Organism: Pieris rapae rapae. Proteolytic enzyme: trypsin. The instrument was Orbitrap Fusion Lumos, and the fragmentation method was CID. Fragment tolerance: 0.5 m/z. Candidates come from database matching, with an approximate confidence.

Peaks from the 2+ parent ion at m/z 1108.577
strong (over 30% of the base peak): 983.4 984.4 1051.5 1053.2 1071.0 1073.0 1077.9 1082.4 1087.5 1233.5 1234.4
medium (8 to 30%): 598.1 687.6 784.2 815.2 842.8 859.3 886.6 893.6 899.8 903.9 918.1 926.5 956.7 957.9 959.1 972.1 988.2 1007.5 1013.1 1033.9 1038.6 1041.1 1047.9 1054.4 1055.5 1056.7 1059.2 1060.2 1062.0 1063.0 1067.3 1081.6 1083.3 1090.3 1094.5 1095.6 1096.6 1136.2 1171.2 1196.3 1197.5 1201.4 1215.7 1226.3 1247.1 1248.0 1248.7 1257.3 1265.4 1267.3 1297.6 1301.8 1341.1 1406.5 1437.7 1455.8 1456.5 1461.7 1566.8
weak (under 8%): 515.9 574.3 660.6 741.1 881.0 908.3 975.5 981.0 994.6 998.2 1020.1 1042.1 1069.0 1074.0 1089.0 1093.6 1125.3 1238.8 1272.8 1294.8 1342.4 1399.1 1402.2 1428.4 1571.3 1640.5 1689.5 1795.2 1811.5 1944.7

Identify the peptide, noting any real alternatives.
{"SITVVC(cam)TGTTNVPAGAINWVR": "99%"}

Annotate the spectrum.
{"y4": 574.3, "y7": 815.2, "y17++": 908.3, "y18++": 957.9, "y9": 983.4, "y9 isotope": 984.4, "y10": 1082.4, "y10 isotope": 1083.3, "b12": 1233.5, "b12 isotope": 1234.4, "y12": 1297.6, "y14-H2O": 1437.7, "y14": 1455.8}

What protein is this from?
Hemolin (PIBRA_LOCUS14190, A0A9P0XKL2, Pieris brassicae), residues 2447 to 2467 (not unique: other genes encoding it, 1).

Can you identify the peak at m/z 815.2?
The peak at m/z 815.2 is assigned to y7, which represents the last 7 residues (GAINWVR), charge 1+.

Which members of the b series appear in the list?
b12.

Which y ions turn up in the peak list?
y4, y7, y9, y10, y12, y14, y17 and y18.